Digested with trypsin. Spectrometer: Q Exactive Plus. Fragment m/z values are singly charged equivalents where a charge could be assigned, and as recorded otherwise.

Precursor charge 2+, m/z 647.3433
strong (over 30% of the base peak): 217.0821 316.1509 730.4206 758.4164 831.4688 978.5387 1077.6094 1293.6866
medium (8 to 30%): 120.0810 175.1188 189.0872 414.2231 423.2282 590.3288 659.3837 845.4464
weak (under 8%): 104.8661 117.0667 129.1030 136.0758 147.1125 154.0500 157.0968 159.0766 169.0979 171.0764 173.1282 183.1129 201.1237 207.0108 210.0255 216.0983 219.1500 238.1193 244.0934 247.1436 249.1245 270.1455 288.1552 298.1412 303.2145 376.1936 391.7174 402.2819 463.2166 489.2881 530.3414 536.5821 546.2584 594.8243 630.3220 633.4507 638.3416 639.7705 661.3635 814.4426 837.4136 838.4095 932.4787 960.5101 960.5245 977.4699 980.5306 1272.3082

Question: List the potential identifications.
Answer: {"SEVFTAEQVKR": "99%"}

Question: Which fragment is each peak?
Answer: 978.5387 y8; 1293.6866 parent; 217.0821 b2; 831.4688 y7; 730.4206 y6; 1077.6094 y9; 316.1509 b3; 189.0872 a2; 659.3837 y5; 175.1188 y1; 120.0810 imm(F); 219.1500 int(VF-CO); 960.5245 y8-H2O; 530.3414 y4; 288.1552 a3; 249.1245 int(FT); 402.2819 y3; 463.2166 b4; 247.1436 int(VF); 546.2584 b5-H2O; 638.3416 parent-H2O(2+); 303.2145 y2; 594.8243 y10-H2O(2+); 814.4426 y7-NH3; 298.1412 b3-H2O

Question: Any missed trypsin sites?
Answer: 1 in total, after K10.

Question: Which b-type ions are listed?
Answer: b2, b3 and b4.

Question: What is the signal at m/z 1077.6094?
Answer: What appears at m/z 1077.6094 is y9, namely the last 9 residues (VFTAEQVKR), charge 1+.

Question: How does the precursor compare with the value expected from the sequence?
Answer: m/z (calc) = 647.3435; error = -0.3 ppm.